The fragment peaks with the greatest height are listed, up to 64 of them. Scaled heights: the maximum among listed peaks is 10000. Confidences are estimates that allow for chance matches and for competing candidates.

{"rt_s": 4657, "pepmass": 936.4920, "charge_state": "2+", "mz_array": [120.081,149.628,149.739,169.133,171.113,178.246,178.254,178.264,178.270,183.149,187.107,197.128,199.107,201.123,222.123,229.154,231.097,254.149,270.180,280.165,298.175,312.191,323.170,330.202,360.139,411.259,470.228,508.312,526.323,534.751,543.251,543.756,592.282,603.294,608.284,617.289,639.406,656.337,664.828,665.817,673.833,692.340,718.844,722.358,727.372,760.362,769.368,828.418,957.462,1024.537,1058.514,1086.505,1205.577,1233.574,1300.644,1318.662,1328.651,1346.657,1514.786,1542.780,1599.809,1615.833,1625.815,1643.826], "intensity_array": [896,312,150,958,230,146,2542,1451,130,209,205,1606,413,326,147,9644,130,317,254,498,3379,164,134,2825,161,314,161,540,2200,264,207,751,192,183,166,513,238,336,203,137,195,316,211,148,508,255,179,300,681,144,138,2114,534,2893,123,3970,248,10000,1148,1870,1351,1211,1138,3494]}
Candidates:
1) GERAELATEEFLPVTPI	firm
Modified residues: none | Elemental formula: C84H134N20O28 | Mass error: +1.0 ppm | Matched intensity: 86% | Backbone bonds with an ion: 11 of 16 | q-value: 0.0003 | Protein match: 26S proteasome non-ATPase regulatory subunit 2 (PSMD2, Q13200) | Species: Homo sapiens | Neutral mass: 1870.969 Da
Peak labels: {"imm. F": 120.081, "PV-CO internal": 169.133, "TP-CO internal": 171.113, "PV internal": 197.128, "TP internal": 199.107, "VT internal": 201.123, "y(2)+": 229.154, "TE internal": 231.097, "PVT-H2O internal": 280.165, "PVT internal": 298.175, "y(3)-H2O+": 312.191, "y(3)+": 330.202, "TEE internal": 360.139, "y(4)-H2O+": 411.259, "b(9)-H2O++": 470.228, "y(5)-H2O+": 508.312, "y(5)+": 526.323, "b(10)-H2O++": 534.751, "b(5)+": 543.251, "b(10)++": 543.756, "b(11)-H2O++": 608.284, "b(11)++": 617.289, "y(6)+": 639.406, "b(6)+": 656.337, "b(12)-H2O++": 664.828, "b(12)++": 673.833, "b(13)++": 722.358, "b(7)+": 727.372, "b(8)+": 828.418, "b(9)+": 957.462, "a(10)+": 1058.514, "b(10)+": 1086.505, "a(11)+": 1205.577, "b(11)+": 1233.574, "a(12)+": 1318.662, "b(12)-H2O+": 1328.651, "b(12)+": 1346.657, "a(14)+": 1514.786, "b(14)+": 1542.780, "a(15)+": 1615.833, "b(15)-H2O+": 1625.815, "b(15)+": 1643.826}

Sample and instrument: The sample was prepared from Homo sapiens. Proteolytic digestion was not part of the sample preparation. How were the spectra acquired? On Orbitrap Fusion Lumos, using HCD.